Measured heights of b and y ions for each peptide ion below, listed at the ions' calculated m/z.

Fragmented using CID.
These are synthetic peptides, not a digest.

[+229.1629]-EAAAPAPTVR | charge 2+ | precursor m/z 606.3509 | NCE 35
175.1190  6 <y1>
274.1874  4 <y2>
359.2128  55 <b1>
430.2499  46 <b2>
472.2878  13 <y4>
501.2870  71 <b3>
543.3250  4 <y5>
572.3242  100 <b4>
640.3777  87 <y6>
669.3769  11 <b5>
711.4148  43 <y7>
740.4140  98 <b6>
782.4519  50 <y8>
853.4890  78 <y9>
938.5145  17 <b8>
1037.5829  22 <b9>

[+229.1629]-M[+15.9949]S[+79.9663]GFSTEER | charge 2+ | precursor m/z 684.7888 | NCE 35
304.1616  58 <y2>
377.2056  7 <b1>
433.2041  5 <y3>
534.2518  11 <y4>
544.2040  11 <b2>
601.2254  1 <b3>
621.2839  28 <y5>
748.2938  17 <b4>
768.3522  6 <y6>
825.3737  100 <y7>
835.3259  2 <b5>
992.3721  7 <y8>
1065.4161  15 <b7>
1194.4587  12 <b8>

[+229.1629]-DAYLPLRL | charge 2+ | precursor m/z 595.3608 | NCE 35
345.1971  29 <b1>
387.7473  5 <y6(2+)>
416.2343  14 <b2>
498.3398  24 <y4>
529.8134  62 <b7(2+)>
579.2976  33 <b3>
611.4239  10 <y5>
692.3817  100 <b4>
774.4872  19 <y6>
845.5244  52 <y7>
902.5185  24 <b6>

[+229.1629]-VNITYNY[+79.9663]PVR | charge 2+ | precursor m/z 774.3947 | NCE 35
329.2386  46 <b1>
371.2401  21 <y3>
443.2816  64 <b2>
556.3656  54 <b3>
610.2790  1 <y9(2+)>
614.2698  19 <y4>
657.4133  43 <b4>
728.3127  30 <y5>
820.4766  27 <b5>
891.3760  53 <y6>
934.5195  35 <b6>
992.4237  100 <y7>
1105.5078  37 <y8>
1177.5492  56 <b7>
1219.5507  77 <y9>
1274.6019  3 <b8>
1373.6704  51 <b9>

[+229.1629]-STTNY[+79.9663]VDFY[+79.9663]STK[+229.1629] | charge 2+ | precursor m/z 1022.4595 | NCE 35
317.2022  9 <b1>
376.2757  31 <y1>
418.2499  12 <b2>
477.3234  14 <y2>
519.2976  10 <b3>
564.3555  25 <y3>
584.7781  1 <y7(2+)>
633.3405  12 <b4>
763.3144  2 <y9(2+)>
807.3851  23 <y4>
813.8382  1 <y10(2+)>
864.3621  2 <y11(2+)>
876.3702  20 <b5>
954.4535  100 <y5>
975.4386  39 <b6>
1069.4805  45 <y6>
1090.4656  74 <b7>
1168.5488  22 <y7>
1237.5339  12 <b8>
1411.5785  10 <y8>
1480.5636  17 <b9>
1525.6215  9 <y9>
1567.5956  2 <b10>
1626.6692  8 <y10>
1668.6433  5 <b11>
1727.7168  5 <y11>

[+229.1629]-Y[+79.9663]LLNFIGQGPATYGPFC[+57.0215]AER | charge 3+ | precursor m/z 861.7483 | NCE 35
304.1616  5 <y2>
341.6525  2 <y5(2+)>
375.1987  7 <y3>
390.1789  2 <y6(2+)>
418.6896  2 <y7(2+)>
473.1999  10 <b1>
500.2213  2 <y8(2+)>
535.2293  8 <y4>
550.7451  5 <y9(2+)>
586.2839  10 <b2>
634.7900  33 <y11(2+)>
663.3008  39 <y12(2+)>
682.2977  6 <y5>
699.3680  9 <b3>
727.3301  28 <y13(2+)>
755.8408  33 <y14(2+)>
779.3505  46 <y6>
812.3828  50 <y15(2+)>
813.4109  41 <b4>
836.3719  100 <y7>
885.9171  7 <y16(2+)>
942.9385  5 <y17(2+)>
960.4793  29 <b5>
999.4353  46 <y8>
1056.0226  11 <y19(2+)>
1073.5634  59 <b6>
1100.4829  17 <y9>
1130.5848  22 <b7>
1171.5200  3 <y10>
1258.6434  30 <b8>
1268.5729  15 <y11>
1315.6649  26 <b9>
1325.5942  11 <y12>
1412.7177  2 <b10>
1453.6528  1 <y13>
1483.7548  2 <b11>
1510.6743  3 <y14>

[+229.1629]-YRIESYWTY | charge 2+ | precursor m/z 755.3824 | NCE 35
283.1288  10 <y2>
393.2336  2 <b1>
396.2343  12 <b4(2+)>
439.7503  5 <b5(2+)>
469.2082  2 <y3>
521.2820  17 <b6(2+)>
549.3347  4 <b2>
614.3217  69 <b7(2+)>
662.4187  2 <b3>
664.8455  100 <b8(2+)>
791.4613  11 <b4>
878.4933  4 <b5>
1041.5566  26 <b6>
1117.5312  2 <y8>
1227.6360  26 <b7>
1328.6836  4 <b8>

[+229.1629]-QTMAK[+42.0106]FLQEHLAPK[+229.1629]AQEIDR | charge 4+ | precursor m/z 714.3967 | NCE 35
266.6399  1 <y4(2+)>
290.1459  2 <y2>
330.6692  2 <y5(2+)>
358.2288  5 <b1>
403.2299  5 <y3>
416.2334  19 <b5(2+)>
457.2715  2 <y10(3+)>
459.2765  2 <b2>
489.7676  11 <b6(2+)>
495.9289  1 <b10(3+)>
502.9579  15 <y11(3+)>
532.2725  7 <y4>
533.6236  1 <b11(3+)>
544.8167  6 <y7(2+)>
545.9720  6 <y12(3+)>
546.3097  10 <b7(2+)>
557.3026  2 <b12(3+)>
588.6583  5 <y13(3+)>
589.6536  3 <b13(3+)>
590.3170  10 <b3>
593.3431  76 <y8(2+)>
610.3390  3 <b8(2+)>
626.3529  22 <y14(3+)>
628.8616  100 <y9(2+)>
660.3311  7 <y5>
661.3541  13 <b4>
674.8602  16 <b9(2+)>
685.4037  85 <y10(2+)>
708.7395  2 <b14(3+)>
731.3682  7 <y6>
732.0776  9 <y16(3+)>
743.3897  45 <b10(2+)>
753.9331  32 <y11(2+)>
755.7566  15 <y17(3+)>
799.9318  37 <b11(2+)>
818.4544  88 <y12(2+)>
831.4596  40 <b5>
833.1193  23 <y19(3+)>
835.4503  32 <b12(2+)>
855.8137  4 <b18(3+)>
882.4837  41 <y13(2+)>
883.9767  32 <b13(2+)>
939.0258  24 <y14(2+)>
978.5280  30 <b6>
1012.5599  26 <y15(2+)>
1088.6261  2 <y7>
1091.6121  10 <b7>
1097.6127  4 <y16(2+)>
1185.6790  7 <y8>
1198.6515  1 <y18(2+)>
1219.6707  3 <b8>
1256.7161  3 <y9>
1348.7133  8 <b9>
1369.8000  1 <y10>

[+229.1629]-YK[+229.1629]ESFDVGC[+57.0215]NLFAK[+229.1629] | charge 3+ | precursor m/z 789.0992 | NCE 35
297.6943  1 <y3(2+)>
375.7494  1 <b2(2+)>
376.2757  36 <y1>
411.2578  1 <y5(2+)>
440.2707  7 <b3(2+)>
447.3128  22 <y2>
483.7867  6 <b4(2+)>
491.2731  7 <y6(2+)>
557.3209  4 <b5(2+)>
569.3181  1 <y8(2+)>
594.3813  33 <y3>
614.8344  100 <b6(2+)>
626.8315  3 <y9(2+)>
664.3685  24 <b7(2+)>
692.8793  10 <b8(2+)>
700.3657  6 <y10(2+)>
707.4653  13 <y4>
743.8817  8 <y11(2+)>
750.4915  4 <b2>
772.8946  17 <b9(2+)>
808.4030  4 <y12(2+)>
821.5082  16 <y5>
829.9161  29 <b10(2+)>
879.5340  5 <b3>
886.4581  49 <b11(2+)>
959.9923  18 <b12(2+)>
966.5660  2 <b4>
981.5389  5 <y6>
987.0320  7 <y13(2+)>
995.5109  12 <b13(2+)>
1038.5604  17 <y7>
1137.6288  21 <y8>
1228.6614  5 <b6>
1252.6558  3 <y9>
1327.7299  3 <b7>
1486.7562  2 <y11>